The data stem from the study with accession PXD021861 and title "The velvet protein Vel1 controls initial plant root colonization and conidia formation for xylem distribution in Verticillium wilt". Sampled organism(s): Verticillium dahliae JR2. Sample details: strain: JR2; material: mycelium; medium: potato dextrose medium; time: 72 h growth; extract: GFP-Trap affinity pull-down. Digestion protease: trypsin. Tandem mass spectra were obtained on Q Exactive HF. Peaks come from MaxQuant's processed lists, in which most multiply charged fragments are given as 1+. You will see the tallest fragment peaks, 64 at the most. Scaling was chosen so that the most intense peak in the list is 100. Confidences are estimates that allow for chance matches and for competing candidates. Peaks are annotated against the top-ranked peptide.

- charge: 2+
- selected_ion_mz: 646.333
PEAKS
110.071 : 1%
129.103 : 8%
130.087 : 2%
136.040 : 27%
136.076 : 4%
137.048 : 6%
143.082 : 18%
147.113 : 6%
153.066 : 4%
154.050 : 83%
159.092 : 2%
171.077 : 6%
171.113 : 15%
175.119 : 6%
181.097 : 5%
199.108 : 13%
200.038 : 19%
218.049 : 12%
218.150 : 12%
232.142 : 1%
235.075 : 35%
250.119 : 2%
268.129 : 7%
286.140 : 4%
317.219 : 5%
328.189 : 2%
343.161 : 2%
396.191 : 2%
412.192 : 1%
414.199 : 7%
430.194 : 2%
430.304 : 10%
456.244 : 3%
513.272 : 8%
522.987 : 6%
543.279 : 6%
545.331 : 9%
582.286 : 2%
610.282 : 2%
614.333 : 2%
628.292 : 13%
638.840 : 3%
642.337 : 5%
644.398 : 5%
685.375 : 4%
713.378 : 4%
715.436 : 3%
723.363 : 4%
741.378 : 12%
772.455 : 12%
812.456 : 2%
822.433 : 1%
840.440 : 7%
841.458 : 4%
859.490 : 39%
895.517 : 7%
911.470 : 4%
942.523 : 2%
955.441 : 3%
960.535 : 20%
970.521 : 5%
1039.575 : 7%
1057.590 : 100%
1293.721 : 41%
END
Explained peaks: 147.113 [y(1)]; 218.150 [y(2)]; 317.219 [y(3)]; 430.304 [y(4)]; 545.331 [y(5)]; 644.398 [y(6)]; 715.436 [y(7)]; 772.455 [y(8)]; 859.490 [y(9)]; 960.535 [y(10)]; 1057.590 [y(11)]; 235.075 [b(2)]; 129.103 [y(1)-H2O]; 130.087 [y(1)-NH3]; 942.523 [y(10)-H2O]; 1039.575 [y(11)-H2O]; 171.077 [b(2)-CH4SO]; 268.129 [b(3)-CH4SO]; 614.333 [precursor-CH4SO(2+)]; 286.140 [internal PTS]; 328.189 [internal VDL]; 343.161 [internal PTSG]; 414.199 [internal PTSGA]
Best hit: SM[Oxidation]PTSGAVDLVAK (0.99)
Monoisotopic mass: 1290.6490 Da
Explained intensity: 45%
Bond coverage: 11 of 12
Protein: Phosphoglucomutase (BJF96_g7742, A0A2J8FEV0)
Order not fixed by the main ion series: S1-M2